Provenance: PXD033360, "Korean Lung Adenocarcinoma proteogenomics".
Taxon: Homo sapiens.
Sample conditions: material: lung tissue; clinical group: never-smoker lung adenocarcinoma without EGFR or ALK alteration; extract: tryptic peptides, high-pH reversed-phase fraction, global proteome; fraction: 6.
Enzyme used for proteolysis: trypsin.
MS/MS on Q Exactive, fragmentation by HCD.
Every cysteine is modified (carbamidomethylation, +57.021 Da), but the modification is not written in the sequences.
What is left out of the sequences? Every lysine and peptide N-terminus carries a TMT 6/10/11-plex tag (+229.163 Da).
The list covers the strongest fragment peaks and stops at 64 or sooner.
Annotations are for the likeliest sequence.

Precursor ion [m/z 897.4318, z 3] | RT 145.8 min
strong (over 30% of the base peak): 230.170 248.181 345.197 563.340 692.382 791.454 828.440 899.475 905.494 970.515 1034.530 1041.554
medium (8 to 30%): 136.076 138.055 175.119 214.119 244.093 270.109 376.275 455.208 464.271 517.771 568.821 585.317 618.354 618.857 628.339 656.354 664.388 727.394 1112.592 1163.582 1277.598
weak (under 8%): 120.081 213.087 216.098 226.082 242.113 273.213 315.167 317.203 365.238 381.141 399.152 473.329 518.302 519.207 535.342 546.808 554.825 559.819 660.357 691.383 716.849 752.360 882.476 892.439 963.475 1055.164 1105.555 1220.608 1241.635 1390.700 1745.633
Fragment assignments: 175.119 y1 +R; 317.203 b1 +S; 464.271 b2 +F; 563.340 b3 +V; 692.382 b4 +E; 791.454 b5 +V; 905.494 b6 +N; 1034.530 b7 +E; 1163.582 b8 +E; 1220.608 b9 +G; 892.439 y8-CH4SO; 963.475 y9-CH4SO; 1105.555 y11-CH4SO; 535.342 a3; 664.388 a4; 214.119 internal-AAA; 315.167 internal-AAAT; 120.081 imm. F; 230.170 whole tag
Leading candidate: SFVEVNEEGTEAAAATAAIM[Oxidation]M[Oxidation]MR (less likely); SFVEVNEEGTEAAAATAAIM[Oxidation]MM[Oxidation]R (less likely); SFVEVNEEGTEAAAATAAIMM[Oxidation]M[Oxidation]R (less likely)
Measured neutral mass: 2689.274 Da